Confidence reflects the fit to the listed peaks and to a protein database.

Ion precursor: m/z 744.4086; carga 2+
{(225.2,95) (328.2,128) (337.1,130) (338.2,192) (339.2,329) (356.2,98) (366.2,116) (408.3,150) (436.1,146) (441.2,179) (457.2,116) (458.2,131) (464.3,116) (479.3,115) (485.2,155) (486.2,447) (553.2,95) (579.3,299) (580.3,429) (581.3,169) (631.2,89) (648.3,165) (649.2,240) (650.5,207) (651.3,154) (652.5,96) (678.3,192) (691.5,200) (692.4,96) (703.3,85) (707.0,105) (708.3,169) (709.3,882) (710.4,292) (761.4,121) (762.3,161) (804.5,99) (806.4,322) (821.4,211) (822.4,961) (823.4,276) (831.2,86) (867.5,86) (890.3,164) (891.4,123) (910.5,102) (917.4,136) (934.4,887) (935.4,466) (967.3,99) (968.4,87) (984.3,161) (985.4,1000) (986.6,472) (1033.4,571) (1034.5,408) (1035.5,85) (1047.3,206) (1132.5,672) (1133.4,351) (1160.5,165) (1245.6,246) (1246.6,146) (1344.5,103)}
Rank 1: QNLFYLETLNTK[Label:2H(4)]
Confidence in the match: firm, 99%
Chemical formula: C68H102[2H]4N16O21 | Calculated mass: 1486.7970 Da | Matched intensity: 51% | Organism: Homo sapiens | Measured neutral mass: 1486.803 Da | Residues the ladder does not order: Q1-N2, N10-K12
Peak assignments: 985.4: y8, 822.4: y7, 709.3: y6, 1132.5: y9, 986.6: y8 13C, 486.2: b4-NH3, 580.3: y5, 1133.4: y9 13C, 710.4: y6 13C, 823.4: y7 13C, 1245.6: y10, 649.2: b5-NH3, 338.2: b3-H2O, 581.3: y5 13C, 648.3: b5-H2O, 890.3: b7-H2O, 762.3: b6-NH3, 485.2: b4-H2O, 1246.6: y10 13C, 328.2: a3, 761.4: b6-H2O, 366.2: y3, 479.3: y4, 356.2: b3

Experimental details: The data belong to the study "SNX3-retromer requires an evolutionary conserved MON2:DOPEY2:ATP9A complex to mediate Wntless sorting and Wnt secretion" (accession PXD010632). The origin of the sample is Homo sapiens. The sample: strain: RPE-1; material: cell lysate; extract: GFP nanotrap immunoprecipitation; silac channels: GFP (light), GFP-SNX3 (medium), GFP-SNX12 (heavy). Protease used: trypsin. Note that the data were acquired on LTQ Orbitrap Velos with CID fragmentation. Fragment masses are of low resolution, good to about 0.5 m/z.